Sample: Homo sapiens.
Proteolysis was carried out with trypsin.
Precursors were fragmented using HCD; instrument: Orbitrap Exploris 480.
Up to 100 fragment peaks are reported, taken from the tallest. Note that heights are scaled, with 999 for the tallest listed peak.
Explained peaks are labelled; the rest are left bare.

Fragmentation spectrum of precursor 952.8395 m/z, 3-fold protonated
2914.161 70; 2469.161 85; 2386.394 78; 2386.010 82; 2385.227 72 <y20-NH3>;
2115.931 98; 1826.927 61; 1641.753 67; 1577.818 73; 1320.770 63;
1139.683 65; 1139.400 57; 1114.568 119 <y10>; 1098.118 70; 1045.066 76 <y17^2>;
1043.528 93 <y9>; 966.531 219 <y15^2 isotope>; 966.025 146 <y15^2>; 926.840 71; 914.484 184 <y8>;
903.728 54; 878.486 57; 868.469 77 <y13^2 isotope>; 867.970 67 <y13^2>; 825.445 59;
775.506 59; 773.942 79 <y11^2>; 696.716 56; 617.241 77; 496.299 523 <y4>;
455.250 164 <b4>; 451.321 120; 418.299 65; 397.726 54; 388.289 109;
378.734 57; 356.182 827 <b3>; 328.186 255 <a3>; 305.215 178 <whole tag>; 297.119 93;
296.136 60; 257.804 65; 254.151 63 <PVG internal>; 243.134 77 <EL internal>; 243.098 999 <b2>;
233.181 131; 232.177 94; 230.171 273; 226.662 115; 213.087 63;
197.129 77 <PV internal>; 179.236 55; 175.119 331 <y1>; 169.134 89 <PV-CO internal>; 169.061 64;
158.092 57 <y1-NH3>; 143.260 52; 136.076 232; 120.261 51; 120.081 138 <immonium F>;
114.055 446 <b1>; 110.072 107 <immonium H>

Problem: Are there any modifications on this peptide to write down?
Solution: Yes, modified as follows: acetylation on the N-terminus and a TMTpro tag on K14.

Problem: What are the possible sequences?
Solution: {"[Acetyl]-AELVQGQSAPVGMK[TMTpro]AEGFVDALHR": 0.99}

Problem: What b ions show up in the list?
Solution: b1, b2, b3 and b4.

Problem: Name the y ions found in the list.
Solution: y1, y4, y8, y9, y10, y11, y13, y15 and y17.

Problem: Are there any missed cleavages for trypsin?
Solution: It contains 1, located after K14.

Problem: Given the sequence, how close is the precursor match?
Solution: The calculated value is m/z 952.8381, and the resulting error is +1.5 ppm.